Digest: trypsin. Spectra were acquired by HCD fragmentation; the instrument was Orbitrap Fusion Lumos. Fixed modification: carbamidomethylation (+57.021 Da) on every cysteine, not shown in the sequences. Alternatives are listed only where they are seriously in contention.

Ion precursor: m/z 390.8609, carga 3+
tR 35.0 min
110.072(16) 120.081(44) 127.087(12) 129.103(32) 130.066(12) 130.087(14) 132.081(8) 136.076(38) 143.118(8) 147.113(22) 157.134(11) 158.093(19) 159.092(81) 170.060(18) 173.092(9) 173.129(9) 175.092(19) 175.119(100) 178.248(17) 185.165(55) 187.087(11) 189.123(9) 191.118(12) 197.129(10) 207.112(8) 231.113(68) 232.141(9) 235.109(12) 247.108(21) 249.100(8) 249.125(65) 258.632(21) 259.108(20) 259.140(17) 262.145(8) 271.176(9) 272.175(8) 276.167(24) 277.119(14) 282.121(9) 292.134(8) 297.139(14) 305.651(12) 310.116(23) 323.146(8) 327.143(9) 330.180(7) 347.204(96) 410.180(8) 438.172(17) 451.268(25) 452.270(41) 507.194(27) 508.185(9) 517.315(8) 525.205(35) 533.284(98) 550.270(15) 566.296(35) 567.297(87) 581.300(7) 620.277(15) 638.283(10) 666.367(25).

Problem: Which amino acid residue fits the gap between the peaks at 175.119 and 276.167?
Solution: Measured gap 101.048 versus residue mass 101.048: a match to threonine (T).

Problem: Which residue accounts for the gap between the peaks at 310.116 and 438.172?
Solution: gap=128.056; residue=glutamine (Q); residue mass=128.059

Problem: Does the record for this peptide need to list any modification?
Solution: No modification to report.

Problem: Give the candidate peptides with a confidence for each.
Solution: DGHQSLWATR (near certain, 99%)

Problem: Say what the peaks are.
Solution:
175.119 → y1
276.167 → y2
347.204 → y3
533.284 → y4
310.116 → b3
438.172 → b4
525.205 → b5
638.283 → b6
158.093 → y1-17
259.140 → y2-17
330.180 → y3-17
258.632 → y4-17^2
507.194 → b5-18
508.185 → b5-17
620.277 → b6-18
282.121 → a3
410.180 → a4
173.092 → int AT
323.146 → int GHQ
110.072 → imm. H
159.092 → imm. W

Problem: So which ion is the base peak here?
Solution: m/z 175.119 is assigned as y1, that is, the last residue (R), charge 1+.

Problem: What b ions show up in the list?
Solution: b3, b4, b5 and b6.